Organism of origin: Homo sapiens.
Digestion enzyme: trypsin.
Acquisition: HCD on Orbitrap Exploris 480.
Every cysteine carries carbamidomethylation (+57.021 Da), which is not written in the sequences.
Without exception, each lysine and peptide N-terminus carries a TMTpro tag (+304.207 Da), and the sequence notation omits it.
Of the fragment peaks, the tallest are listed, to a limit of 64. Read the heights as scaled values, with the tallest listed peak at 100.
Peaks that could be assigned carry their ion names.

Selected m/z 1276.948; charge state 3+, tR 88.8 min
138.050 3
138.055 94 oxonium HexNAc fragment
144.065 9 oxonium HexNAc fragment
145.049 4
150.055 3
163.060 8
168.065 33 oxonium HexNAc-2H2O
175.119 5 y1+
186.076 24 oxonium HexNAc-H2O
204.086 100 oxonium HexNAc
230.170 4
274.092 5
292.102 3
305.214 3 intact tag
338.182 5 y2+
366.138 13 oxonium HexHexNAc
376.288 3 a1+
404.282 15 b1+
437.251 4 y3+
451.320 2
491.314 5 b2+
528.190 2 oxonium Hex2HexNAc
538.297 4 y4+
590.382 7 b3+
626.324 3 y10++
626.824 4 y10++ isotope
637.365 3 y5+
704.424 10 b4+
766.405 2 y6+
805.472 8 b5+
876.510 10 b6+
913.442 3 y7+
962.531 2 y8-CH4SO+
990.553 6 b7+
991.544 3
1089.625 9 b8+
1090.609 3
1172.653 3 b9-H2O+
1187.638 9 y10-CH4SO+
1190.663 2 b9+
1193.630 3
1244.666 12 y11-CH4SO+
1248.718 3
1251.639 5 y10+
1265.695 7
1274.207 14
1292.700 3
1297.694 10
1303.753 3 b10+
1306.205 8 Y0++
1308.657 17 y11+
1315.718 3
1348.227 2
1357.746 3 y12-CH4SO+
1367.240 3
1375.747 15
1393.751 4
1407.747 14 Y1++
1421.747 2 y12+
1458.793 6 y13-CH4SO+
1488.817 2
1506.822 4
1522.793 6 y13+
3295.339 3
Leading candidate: VSVNTANVTLGPQLM[+15.9949]EVTVYR carrying about 1216 Da of N-glycan of unsettled composition, taking the precursor as the M+1 isotope peak, 0.90
Precursor neutral mass: 3827.822 Da